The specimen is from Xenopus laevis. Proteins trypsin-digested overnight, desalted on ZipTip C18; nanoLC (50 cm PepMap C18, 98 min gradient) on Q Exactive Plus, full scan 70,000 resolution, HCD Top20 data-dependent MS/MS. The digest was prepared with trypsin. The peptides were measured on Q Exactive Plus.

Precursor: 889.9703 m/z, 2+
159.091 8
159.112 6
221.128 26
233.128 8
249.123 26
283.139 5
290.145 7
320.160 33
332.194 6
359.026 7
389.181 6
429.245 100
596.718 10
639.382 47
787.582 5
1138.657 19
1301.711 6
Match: TFAASYGTDLLPIPGQK [0.90]
PTMs: none
Calculated monoisotopic mass: 1777.9251 Da
Error: +0.6 ppm
Matched intensity: 82%
Bond coverage: 7 of 16
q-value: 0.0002
Peak identities:
159.091 8 unassigned
159.112 6 unassigned
221.128 26 a2
233.128 8 unassigned
249.123 26 b2
283.139 5 internal PGQ
290.145 7 unassigned
320.160 33 b3
332.194 6 y3
359.026 7 unassigned
389.181 6 unassigned
429.245 100 y4
596.718 10 unassigned
639.382 47 y6
787.582 5 unassigned
1138.657 19 y11
1301.711 6 y12